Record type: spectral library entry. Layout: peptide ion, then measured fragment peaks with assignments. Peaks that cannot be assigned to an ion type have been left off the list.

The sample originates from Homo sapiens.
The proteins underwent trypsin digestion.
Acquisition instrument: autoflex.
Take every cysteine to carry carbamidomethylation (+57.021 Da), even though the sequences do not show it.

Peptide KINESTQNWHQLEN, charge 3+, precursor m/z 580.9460
[804.892 100] b13^2;
[740.368 61] b12^2;
[684.333 59] b11^2 iso1;
[796.380 43] b13-NH3^2;
[683.825 38] b11^2;
[731.860 14] b12-NH3^2;
[673.348 13] b6;
[623.284 10] y5-NH3;
[655.331 10] b6-H2O;
[619.801 10] b10^2;
[542.263 9] b9-H2O^2;
[940.411 9] y7;
[328.177 9] b6-H2O^2;
[808.381 9] y6-H2O;
[572.308 9] b5;
[1050.478 8] y8-H2O
Estimated probability: 99%

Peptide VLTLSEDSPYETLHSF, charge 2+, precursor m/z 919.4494
[1080.499 100] y9;
[993.467 92] y8;
[314.208 80] b3;
[1195.527 77] y10;
[845.421 73] b8;
[1411.608 69] y12;
[813.368 54] y14^2;
[409.281 50] b4-H2O;
[869.909 43] y15^2;
[625.356 37] b6-H2O;
[733.344 35] y6;
[827.415 31] b8-H2O;
[804.365 28] y14-H2O^2;
[604.304 27] y5;
[758.398 27] b7;
[1306.564 26] y11-H2O;
[496.309 24] b5-H2O;
[753.848 22] y13-H2O^2;
[586.295 21] y5-H2O;
[910.447 21] precursor-H2O^2;
[514.327 21] b5
Estimated probability: 99%